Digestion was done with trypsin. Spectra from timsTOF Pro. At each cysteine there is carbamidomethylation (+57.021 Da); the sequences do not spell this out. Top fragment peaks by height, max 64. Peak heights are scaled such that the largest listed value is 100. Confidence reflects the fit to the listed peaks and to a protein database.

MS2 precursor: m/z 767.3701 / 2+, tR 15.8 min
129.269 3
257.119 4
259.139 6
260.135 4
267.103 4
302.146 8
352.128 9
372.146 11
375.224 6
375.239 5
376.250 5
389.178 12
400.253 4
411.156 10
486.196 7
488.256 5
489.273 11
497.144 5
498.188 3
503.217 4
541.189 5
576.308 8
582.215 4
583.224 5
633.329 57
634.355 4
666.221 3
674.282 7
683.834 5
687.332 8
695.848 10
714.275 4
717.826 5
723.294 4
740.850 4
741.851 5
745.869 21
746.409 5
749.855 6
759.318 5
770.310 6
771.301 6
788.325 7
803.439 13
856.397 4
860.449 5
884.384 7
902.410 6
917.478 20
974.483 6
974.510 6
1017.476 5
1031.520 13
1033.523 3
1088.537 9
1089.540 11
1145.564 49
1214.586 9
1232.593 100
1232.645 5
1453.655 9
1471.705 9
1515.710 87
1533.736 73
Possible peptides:
  SM(+15.99)SIHTDIGSNSIR | 90%
PTMs: oxidation on M2; Backbone bonds with an ion: 5 of 13; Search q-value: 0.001; Protein match: Synaptotagmin IXa (A0A8C7UAI7); Position in protein: 210-223; Order taken from the database: S1-D7, S12-R14
Peaks accounted for: 375.24 is y3+, 489.27 is y4+, 576.31 is y5+, 633.33 is y6+, 746.41 is y7+, 788.33 is b7+, 770.31 is b7-H2O+, 1533.74 is p+